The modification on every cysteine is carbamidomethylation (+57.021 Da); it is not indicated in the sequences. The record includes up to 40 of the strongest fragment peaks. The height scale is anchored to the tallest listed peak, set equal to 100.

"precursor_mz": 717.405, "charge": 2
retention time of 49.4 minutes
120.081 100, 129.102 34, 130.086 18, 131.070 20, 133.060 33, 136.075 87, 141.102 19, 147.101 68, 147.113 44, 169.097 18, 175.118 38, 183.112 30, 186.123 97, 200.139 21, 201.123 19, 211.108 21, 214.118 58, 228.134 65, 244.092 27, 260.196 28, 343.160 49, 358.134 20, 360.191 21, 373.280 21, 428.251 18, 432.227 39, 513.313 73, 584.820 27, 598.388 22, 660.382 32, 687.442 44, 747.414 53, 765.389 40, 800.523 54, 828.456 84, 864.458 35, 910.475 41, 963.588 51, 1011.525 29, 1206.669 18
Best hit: LNDQYLTNVLLK 99%
Molecular formula: C65H108N16O20
Calculated monoisotopic mass: 1432.7926 Da
Matched intensity: 37%
Bond coverage: 8 of 11
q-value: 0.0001
What each peak is: y1-H2O = 129.102, y1-NH3 = 130.086, Imm-Y = 136.075, y1 = 147.113, a2 = 200.139, b2-NH3 = 211.108, b2 = 228.134, y2 = 260.196, b3 = 343.160, internal-NDQ = 358.134, y3 = 373.280, internal-LTNV = 428.251, y6 = 687.442, y7 = 800.523, y8 = 963.588, y10 = 1206.669
Probable second peptide in the scan: NVVCNFTEGAM(+15.99)YSFPQIR (3+), giving y1 = 175.118, b2 = 214.118, y4 = 513.313, y5 = 660.382, y6 = 747.414, y7 = 910.475

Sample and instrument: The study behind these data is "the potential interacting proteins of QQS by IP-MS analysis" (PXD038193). Sample from Arabidopsis thaliana. Conditions of this sample: material: anthers; time: flower stage 12-15; genotype: QQS overexpression (35S:QQS-GFP); extract: anti-GFP immunoprecipitation. Digested with trypsin. The instrument in this experiment was LTQ; ions were fragmented by HCD.